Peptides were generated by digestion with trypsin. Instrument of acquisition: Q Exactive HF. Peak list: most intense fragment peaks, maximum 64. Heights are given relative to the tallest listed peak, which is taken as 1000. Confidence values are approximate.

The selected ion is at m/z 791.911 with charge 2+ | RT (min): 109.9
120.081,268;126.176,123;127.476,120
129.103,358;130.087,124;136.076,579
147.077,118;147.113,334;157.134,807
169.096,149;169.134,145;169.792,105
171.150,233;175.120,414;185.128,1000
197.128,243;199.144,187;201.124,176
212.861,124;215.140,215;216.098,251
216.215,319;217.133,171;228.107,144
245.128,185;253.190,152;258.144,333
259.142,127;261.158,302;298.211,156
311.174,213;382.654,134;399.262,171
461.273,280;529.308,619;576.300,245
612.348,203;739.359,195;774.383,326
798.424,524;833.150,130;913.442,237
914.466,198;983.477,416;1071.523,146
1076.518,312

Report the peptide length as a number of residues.
Peptide length = 15 residues.

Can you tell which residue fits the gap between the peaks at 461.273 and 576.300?
Delta = 115.027; match: asparagine (N) with deamidation (residue mass 115.027).

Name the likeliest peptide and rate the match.
IAITNSPFYN(deam)SLGGK
Probability correct: 99%

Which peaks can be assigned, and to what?
F immonium (120.08); y1-H2O (129.10); y1-NH3 (130.09); Y immonium (136.08); y1 (147.11); a2 (157.13); b2 (185.13); SLG internal (258.14); y3 (261.16); b3 (298.21); b4 (399.26); y5 (461.27); y6 (576.30); y7 (739.36); y9 (983.48)

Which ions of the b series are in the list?
b2, b3 and b4.